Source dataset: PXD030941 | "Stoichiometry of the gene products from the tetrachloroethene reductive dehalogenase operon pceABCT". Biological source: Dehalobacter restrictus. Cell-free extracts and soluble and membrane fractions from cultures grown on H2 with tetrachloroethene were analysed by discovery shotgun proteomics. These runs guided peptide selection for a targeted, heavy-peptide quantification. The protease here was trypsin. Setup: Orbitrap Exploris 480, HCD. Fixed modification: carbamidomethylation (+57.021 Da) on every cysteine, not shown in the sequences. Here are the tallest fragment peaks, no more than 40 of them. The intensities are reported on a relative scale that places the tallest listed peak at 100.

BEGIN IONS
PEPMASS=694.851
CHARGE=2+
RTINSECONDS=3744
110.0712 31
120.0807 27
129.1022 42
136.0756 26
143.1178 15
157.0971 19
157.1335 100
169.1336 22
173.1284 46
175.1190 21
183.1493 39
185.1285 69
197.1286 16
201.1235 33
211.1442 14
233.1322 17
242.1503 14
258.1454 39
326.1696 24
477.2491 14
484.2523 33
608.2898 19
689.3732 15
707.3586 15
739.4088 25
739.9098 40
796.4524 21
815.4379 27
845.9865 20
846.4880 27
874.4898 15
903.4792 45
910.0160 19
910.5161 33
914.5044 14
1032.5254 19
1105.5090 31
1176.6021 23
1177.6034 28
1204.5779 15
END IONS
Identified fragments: y5 = 484.25 | y11 = 1105.51 | y12 = 1204.58 | b2 = 185.13 | y3-H2O = 258.15 | a2 = 157.13 | imm. H = 110.07 | imm. F = 120.08
Top candidate: AIVGTNAFMHASGI (confidence 0.55)